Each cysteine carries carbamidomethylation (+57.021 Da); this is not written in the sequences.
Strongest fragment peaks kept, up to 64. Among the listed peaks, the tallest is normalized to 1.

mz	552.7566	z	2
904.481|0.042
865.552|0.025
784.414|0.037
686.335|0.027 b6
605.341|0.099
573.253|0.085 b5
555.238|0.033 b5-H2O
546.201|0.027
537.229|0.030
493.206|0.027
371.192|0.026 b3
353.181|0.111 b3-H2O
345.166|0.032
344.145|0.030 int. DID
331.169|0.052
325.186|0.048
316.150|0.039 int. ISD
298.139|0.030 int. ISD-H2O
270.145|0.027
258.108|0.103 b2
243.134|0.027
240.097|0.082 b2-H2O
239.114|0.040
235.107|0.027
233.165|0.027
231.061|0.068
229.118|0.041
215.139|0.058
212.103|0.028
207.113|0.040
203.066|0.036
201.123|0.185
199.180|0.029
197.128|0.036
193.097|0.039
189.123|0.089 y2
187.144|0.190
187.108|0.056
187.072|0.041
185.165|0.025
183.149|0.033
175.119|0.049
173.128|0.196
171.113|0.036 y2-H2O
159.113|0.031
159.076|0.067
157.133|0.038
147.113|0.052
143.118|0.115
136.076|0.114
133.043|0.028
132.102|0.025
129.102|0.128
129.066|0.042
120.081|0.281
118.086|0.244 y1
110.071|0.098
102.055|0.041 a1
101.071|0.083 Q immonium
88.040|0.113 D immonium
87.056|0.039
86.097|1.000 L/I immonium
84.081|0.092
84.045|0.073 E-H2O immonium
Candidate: EQISDIDDAV
ID confidence: very high
Close rivals: none
Modifications: none; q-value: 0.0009; Protein match: Activated RNA polymerase II transcriptional coactivator p15 (Sub1, P11031); Protein's organism: Mus musculus; Observed mass: 1103.499 Da; Specificity: one end was not made by the enzyme

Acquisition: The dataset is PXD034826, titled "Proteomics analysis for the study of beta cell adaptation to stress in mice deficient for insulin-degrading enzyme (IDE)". Source species: Mus musculus. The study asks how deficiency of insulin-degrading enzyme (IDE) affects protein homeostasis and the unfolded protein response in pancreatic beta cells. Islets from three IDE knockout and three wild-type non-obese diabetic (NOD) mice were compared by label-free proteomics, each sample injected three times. Conditions of this sample: strain: NOD; material: pancreatic islets. The enzyme used for digestion was trypsin. Measured on timsTOF. Where isotope peaks gave a fragment's charge, it was converted to its singly charged m/z.